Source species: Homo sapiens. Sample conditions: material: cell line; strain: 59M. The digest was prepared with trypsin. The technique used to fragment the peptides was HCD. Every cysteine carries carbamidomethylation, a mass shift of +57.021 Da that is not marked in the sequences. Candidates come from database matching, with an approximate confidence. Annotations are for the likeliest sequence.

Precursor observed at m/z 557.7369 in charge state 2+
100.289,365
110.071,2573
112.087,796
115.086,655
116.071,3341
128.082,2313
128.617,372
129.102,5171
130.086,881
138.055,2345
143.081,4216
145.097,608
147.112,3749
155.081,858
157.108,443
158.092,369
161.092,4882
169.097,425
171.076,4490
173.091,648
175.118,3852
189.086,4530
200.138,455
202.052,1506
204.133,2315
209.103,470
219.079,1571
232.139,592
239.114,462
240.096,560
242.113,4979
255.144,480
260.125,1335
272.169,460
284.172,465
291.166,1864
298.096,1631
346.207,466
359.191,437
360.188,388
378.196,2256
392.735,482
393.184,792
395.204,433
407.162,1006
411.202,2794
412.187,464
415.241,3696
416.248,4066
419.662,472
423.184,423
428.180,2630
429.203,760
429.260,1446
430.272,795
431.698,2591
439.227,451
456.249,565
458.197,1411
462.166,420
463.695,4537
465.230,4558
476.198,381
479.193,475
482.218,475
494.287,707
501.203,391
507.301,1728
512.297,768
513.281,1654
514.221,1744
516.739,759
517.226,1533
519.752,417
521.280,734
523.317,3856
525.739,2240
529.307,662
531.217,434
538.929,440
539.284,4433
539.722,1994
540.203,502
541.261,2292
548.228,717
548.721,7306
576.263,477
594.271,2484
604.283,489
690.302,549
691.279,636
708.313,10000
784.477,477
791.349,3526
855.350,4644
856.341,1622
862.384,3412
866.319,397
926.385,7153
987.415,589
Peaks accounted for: 147.112 y(1) +K, 204.133 y(2) +G, 291.166 y(3) +S, 378.196 y(4) +S, 465.230 y(5) +S, 594.271 y(6) +E, 708.313 y(7) +N, 855.350 y(8) +M[Oxidation], 428.180 y(8)^2, 926.385 y(9) +A, 463.695 y(9)^2, 514.221 y(10)^2 +T, 189.086 b(2) +ST, 260.125 b(3) +A, 407.162 b(4) +M[Oxidation], 129.102 y(1)-18, 130.086 y(1)-17, 360.188 y(4)-18, 576.263 y(6)-18, 690.302 y(7)-18, 791.349 y(8)-64, 419.662 y(8)-17^2, 862.384 y(9)-64, 431.698 y(9)-64^2, 482.218 y(10)-64^2, 171.076 b(2)-18, 242.113 b(3)-18, 161.092 a(2), 525.739 p-64^2, 145.097 int TA-28, 155.081 int TA-18, 173.091 int TA, 219.079 int AM[Oxidation], 462.166 int AM[Oxidation]NE
Putative IDs:
- STAM[Oxidation]NESSSGK | firm
Chemical formula: C41H71N13O21S
Mass error: -1.4 ppm
Intensity explained: 52%
Backbone bonds with an ion: 10 of 10
Taxon: Homo sapiens
Order not fixed by the main ion series: none